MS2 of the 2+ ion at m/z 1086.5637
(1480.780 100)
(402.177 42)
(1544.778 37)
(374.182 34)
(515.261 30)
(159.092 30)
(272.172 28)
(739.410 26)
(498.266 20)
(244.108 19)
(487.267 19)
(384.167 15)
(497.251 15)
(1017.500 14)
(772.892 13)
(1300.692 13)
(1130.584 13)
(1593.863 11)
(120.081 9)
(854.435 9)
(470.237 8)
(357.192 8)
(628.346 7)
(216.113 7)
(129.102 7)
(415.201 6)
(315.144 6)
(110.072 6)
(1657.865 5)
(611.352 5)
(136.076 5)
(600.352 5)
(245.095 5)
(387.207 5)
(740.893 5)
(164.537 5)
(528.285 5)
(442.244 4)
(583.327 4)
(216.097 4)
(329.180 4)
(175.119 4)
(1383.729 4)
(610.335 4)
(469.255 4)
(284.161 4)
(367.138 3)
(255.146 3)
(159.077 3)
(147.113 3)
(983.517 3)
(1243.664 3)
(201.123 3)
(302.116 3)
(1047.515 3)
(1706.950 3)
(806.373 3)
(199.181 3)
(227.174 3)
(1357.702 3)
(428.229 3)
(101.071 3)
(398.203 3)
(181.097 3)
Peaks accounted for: 175.119 y1 +R; 272.172 y2 +P; 498.266 y4 +PE; 611.352 y5 +L; 739.410 y6 +Q; 854.435 y7 +D; 1017.500 y8 +Y; 1130.584 y9 +L; 1243.664 y10 +L; 1300.692 y11 +G; 1544.778 y13 +PM[+15.9949]; 772.892 y13(2+); 1657.865 y14 +I; 159.077 b2 +SA; 216.097 b3 +G; 402.177 b4 +W; 515.261 b5 +I; 628.346 b6 +I; 255.146 y2-NH3; 1383.729 y12-CH4SO; 1480.780 y13-CH4SO; 740.893 y13-CH4SO(2+); 1593.863 y14-CH4SO; 1706.950 y15-CH4SO; 384.167 b4-H2O; 497.251 b5-H2O; 610.335 b6-H2O; 374.182 a4; 487.267 a5; 600.352 a6; 199.181 internal-II-CO; 216.113 internal-GW-CO; 227.174 internal-II; 244.108 internal-GW; 245.095 internal-PM[+15.9949]; 302.116 internal-PM[+15.9949]G; 315.144 internal-AGW; 357.192 internal-GWI; 415.201 internal-IPM[+15.9949]G; 428.229 internal-AGWI; 528.285 internal-PM[+15.9949]GLL; 101.071 immonium Q; 136.076 immonium Y; 159.092 immonium W
Best candidate: SAGWIIPM[+15.9949]GLLYDQLPEPR
ID confidence: secure
Modifications: oxidation on M8
Molecular formula: C100H154N24O28S
Error: +2.0 ppm
Neutral mass: 2171.113 Da

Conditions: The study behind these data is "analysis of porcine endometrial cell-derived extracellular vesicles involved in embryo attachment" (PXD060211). The material is from Sus scrofa domesticus. The sample: strain: primary endometrial cells; material: extracellular vesicles from cell culture medium; medium: DMEM without fetal bovine serum. The peptides come from proteins digested with trypsin. The instrument in this experiment was Q Exactive.